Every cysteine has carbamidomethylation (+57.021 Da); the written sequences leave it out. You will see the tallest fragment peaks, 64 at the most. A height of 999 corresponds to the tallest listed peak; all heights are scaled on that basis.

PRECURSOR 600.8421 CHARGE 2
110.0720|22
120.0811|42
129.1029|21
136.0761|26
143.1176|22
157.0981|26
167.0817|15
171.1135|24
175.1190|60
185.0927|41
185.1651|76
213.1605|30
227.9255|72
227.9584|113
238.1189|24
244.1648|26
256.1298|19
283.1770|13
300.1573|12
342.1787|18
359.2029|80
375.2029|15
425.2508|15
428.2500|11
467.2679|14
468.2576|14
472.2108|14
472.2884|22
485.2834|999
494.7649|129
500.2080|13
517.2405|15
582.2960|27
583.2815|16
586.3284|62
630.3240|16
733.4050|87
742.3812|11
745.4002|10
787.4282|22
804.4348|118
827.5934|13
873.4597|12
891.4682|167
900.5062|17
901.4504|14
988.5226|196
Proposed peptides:
#1 VLPSAFNIPSR (99%)
Chemical formula: C55H89N15O15 | Calculated monoisotopic mass: 1199.6663 Da | Error: +2.8 ppm | Order taken from the database: V1-L2, P9-S10
Fragment annotation:
110.0720|22 (none)
120.0811|42 (imm F)
129.1029|21 (none)
136.0761|26 (none)
143.1176|22 (none)
157.0981|26 (none)
167.0817|15 (none)
171.1135|24 (none)
175.1190|60 (y1+)
185.0927|41 (none)
185.1651|76 (a2+)
213.1605|30 (b2+)
227.9255|72 (none)
227.9584|113 (none)
238.1189|24 (int(PSA-H2O))
244.1648|26 (none)
256.1298|19 (int(PSA))
283.1770|13 (none)
300.1573|12 (none)
342.1787|18 (y3-NH3+)
359.2029|80 (y3+)
375.2029|15 (int(FNI))
425.2508|15 (none)
428.2500|11 (none)
467.2679|14 (none)
468.2576|14 (none)
472.2108|14 (none)
472.2884|22 (y4+)
485.2834|999 (none)
494.7649|129 (y9++)
500.2080|13 (none)
517.2405|15 (int(PSAFN))
582.2960|27 (none)
583.2815|16 (none)
586.3284|62 (y5+)
630.3240|16 (int(PSAFNI))
733.4050|87 (y6+)
742.3812|11 (none)
745.4002|10 (none)
787.4282|22 (none)
804.4348|118 (y7+)
827.5934|13 (none)
873.4597|12 (y8-H2O+)
891.4682|167 (y8+)
900.5062|17 (none)
901.4504|14 (none)
988.5226|196 (y9+)

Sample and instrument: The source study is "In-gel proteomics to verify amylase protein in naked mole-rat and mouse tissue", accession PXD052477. Organisms in this study: Mus musculus and Heterocephalus glaber. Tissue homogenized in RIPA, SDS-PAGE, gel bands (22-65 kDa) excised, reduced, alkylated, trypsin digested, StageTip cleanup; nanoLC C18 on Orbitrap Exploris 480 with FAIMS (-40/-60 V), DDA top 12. Sample conditions: extract: in-gel tryptic digest. Protease used: trypsin. Instrument used: Orbitrap Exploris 480. Fragmentation used: HCD.